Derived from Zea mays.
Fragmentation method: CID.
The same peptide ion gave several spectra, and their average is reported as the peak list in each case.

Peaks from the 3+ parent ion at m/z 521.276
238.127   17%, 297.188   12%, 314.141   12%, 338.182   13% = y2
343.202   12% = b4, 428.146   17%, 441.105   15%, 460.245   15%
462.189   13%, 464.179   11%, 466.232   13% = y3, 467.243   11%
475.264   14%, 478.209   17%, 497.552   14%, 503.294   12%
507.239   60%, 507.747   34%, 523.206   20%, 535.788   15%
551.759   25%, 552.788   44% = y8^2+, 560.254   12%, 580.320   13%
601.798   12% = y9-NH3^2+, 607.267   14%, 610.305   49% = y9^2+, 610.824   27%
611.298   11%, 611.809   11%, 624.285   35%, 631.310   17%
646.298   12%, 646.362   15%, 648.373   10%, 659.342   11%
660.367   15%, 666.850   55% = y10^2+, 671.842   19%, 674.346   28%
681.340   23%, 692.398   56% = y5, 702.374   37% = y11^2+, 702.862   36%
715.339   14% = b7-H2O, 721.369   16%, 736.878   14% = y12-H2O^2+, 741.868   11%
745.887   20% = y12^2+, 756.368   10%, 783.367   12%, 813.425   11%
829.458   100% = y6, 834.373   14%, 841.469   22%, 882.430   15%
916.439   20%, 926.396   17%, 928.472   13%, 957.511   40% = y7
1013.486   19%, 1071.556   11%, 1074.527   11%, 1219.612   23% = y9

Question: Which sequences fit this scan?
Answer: {"ASAIDFQHLLQYR": "very high"}

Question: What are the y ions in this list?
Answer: y2, y3, y5, y6, y7, y8, y9, y10, y11 and y12.

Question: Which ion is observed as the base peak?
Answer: m/z 829.458 corresponds to y6, i.e. the last 6 residues (HLLQYR), charge 1+.

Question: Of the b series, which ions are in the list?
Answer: b4.